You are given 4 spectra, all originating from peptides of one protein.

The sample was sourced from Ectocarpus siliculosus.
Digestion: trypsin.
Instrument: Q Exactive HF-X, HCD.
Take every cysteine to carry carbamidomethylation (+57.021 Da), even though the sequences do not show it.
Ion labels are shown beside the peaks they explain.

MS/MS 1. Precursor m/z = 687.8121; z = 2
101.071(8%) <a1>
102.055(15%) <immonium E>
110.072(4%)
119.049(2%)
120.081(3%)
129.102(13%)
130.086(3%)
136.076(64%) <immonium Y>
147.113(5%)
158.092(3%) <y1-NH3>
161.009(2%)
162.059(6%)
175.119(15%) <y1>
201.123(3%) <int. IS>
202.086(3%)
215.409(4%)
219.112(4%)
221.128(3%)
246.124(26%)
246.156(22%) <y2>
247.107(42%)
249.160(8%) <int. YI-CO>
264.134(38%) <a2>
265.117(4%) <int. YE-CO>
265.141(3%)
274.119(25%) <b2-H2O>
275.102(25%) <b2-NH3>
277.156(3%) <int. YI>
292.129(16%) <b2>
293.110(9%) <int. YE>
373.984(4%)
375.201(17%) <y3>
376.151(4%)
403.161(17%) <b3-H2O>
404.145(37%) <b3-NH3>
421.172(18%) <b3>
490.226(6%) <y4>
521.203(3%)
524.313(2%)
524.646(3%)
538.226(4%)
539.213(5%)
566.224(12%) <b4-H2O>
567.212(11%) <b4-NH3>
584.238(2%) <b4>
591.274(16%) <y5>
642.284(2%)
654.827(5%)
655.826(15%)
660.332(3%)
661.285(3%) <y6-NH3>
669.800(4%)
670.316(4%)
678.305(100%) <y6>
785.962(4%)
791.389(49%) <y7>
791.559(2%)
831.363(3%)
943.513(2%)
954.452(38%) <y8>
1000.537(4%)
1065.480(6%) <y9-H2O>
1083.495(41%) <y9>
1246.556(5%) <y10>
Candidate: QYEYISTDEAR (confidence 99%)

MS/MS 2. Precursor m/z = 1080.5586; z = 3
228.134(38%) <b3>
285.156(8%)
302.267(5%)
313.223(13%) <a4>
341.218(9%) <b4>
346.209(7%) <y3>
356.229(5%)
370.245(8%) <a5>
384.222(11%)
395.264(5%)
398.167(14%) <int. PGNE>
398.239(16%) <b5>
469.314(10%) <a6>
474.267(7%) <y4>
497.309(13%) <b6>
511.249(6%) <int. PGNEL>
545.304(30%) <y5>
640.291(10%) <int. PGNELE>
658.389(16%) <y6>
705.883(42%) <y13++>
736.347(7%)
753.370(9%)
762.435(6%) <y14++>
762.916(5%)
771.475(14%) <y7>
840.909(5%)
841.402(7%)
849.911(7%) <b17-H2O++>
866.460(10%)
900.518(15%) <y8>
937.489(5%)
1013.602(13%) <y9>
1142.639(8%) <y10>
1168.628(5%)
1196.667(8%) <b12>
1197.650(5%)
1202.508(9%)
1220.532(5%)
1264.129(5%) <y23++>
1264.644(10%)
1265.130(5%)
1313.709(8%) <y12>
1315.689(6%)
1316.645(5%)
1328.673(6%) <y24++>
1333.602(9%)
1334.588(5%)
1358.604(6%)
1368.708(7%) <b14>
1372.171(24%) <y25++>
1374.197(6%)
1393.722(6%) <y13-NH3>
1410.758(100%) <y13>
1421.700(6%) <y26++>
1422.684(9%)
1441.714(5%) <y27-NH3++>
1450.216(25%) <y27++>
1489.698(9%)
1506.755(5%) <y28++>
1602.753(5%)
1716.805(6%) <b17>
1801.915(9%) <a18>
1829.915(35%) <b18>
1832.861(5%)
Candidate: AGVIGVSEDVIRGDCSTLPGNELELIAQQAK (confidence 99%)

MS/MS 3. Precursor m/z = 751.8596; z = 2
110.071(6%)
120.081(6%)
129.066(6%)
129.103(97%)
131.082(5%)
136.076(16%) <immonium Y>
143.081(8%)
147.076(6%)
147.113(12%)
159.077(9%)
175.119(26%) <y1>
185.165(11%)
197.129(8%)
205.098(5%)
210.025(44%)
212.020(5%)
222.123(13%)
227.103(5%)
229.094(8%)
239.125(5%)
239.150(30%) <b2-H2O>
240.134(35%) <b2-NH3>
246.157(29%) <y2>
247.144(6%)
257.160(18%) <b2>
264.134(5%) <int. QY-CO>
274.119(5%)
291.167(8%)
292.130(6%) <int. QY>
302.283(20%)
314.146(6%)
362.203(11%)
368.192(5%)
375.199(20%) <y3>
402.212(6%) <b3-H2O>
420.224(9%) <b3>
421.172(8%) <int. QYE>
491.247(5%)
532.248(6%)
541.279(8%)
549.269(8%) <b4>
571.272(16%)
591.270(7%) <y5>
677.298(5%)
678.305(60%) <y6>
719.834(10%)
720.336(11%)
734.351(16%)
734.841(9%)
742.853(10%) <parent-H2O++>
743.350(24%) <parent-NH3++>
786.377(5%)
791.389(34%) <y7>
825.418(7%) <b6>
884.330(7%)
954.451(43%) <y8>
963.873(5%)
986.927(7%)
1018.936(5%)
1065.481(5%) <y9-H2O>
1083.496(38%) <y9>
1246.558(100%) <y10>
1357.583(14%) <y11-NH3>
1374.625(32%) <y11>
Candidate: KQYEYISTDEAR (confidence 99%)

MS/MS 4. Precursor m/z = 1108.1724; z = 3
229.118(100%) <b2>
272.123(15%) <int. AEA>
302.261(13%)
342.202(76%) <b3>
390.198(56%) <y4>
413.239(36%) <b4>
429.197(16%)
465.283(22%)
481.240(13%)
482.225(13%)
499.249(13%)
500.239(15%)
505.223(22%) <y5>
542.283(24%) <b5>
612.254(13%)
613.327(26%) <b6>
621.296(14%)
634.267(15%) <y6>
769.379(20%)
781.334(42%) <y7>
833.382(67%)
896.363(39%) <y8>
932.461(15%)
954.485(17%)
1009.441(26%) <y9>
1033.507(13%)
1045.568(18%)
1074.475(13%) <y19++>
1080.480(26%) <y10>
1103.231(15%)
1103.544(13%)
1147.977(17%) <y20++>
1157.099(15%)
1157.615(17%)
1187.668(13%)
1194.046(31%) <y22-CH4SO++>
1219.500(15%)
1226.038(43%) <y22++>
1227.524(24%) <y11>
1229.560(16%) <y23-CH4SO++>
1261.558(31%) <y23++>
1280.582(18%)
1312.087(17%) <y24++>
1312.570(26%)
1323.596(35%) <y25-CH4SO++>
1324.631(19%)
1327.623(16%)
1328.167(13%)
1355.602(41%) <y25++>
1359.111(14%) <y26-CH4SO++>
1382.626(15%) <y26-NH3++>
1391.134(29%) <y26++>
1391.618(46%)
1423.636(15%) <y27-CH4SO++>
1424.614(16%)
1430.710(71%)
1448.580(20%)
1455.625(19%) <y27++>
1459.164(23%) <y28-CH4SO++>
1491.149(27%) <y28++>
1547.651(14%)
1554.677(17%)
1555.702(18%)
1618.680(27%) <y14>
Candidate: DLIAEASTAGVM[Oxidation]TAQTKDEFM[Oxidation]ALDFEDGEGK (confidence 99%)

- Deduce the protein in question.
  alkaline phosphatase (Esi_0002_0097, D7FQ12).

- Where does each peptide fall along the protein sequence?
  KQYEYISTDEAR (36-47), QYEYISTDEAR (37-47), AGVIGVSEDVIRGDCSTLPGNELELIAQQAK (120-150), DLIAEASTAGVMTAQTKDEFMALDFEDGEGK (241-271).

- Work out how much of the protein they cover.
  The covered part amounts to 74 of 511 residues (14%).